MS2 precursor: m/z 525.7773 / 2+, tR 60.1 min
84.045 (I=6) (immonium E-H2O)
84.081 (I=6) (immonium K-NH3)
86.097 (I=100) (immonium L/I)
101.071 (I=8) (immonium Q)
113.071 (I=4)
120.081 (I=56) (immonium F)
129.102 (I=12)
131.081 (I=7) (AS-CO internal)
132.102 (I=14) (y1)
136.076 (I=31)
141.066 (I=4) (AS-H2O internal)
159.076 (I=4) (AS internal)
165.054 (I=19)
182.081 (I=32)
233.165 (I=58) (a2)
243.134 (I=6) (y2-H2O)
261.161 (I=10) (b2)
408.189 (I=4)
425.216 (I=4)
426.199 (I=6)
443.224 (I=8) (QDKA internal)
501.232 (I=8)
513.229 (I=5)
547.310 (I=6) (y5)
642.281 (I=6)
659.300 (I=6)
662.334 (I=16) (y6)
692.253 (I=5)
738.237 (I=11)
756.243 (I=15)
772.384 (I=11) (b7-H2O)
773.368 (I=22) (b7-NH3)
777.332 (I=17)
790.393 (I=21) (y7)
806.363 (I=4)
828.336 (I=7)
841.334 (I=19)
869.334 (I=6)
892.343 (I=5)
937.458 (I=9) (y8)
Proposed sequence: LFQDKASEL (confident)
Modifications: none | Elemental formula: C47H75N11O16 | Calculated mass: 1049.5393 Da | Matched intensity: 62% | Bonds covered: 5 of 8 | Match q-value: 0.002 | Source protein: Centrosomal protein CEP57L1 (CEP57L1, Q8IYX8) | Position in protein: 212-220 | Precursor neutral mass: 1049.540 Da

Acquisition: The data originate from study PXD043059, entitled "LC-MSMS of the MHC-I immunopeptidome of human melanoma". Taxonomy: Homo sapiens. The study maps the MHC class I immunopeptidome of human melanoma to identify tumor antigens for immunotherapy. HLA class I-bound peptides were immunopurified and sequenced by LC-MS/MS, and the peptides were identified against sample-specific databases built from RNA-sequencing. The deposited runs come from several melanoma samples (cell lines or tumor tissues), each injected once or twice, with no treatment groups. Experimental condition: extract: MHC class I immunoprecipitated peptides. Digestion enzyme: none used. Mass spectrometer used: orbitrap.